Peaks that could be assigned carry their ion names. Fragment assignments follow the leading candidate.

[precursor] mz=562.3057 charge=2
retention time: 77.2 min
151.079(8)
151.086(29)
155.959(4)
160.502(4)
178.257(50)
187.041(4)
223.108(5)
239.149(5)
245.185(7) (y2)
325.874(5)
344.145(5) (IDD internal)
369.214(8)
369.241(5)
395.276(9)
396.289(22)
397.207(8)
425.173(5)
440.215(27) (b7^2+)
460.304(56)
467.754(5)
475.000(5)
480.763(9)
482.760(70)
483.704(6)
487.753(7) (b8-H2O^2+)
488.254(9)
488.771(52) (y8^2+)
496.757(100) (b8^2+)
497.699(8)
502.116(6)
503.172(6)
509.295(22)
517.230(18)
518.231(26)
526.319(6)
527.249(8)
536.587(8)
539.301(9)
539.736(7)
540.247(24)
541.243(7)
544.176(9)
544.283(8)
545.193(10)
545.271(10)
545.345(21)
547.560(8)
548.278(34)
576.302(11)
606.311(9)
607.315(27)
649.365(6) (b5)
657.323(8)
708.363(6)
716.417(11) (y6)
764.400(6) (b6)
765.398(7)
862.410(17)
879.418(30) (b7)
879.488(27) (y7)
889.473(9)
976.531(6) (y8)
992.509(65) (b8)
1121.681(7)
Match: FPYKIDDIL
Estimated probability: 99%
Other candidates: none close
Modified residues: none
Formula: C55H82N10O15
Calculated monoisotopic mass: 1122.5961 Da
Mass error: +0.7 ppm
Share of listed intensity explained: 34%
Bonds covered: 7 of 8
Organism: Homo sapiens
Observed mass: 1122.597 Da

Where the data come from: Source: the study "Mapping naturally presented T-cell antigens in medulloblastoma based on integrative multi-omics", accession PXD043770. Sample origin: Homo sapiens. Sample conditions: material: brain tumor tissue; clinical group: medulloblastoma; extract: HLA class I immunoprecipitation (W6/32). The analysis was done without digesting the sample with a protease. Recorded with CID fragmentation (instrument: Orbitrap Fusion Lumos).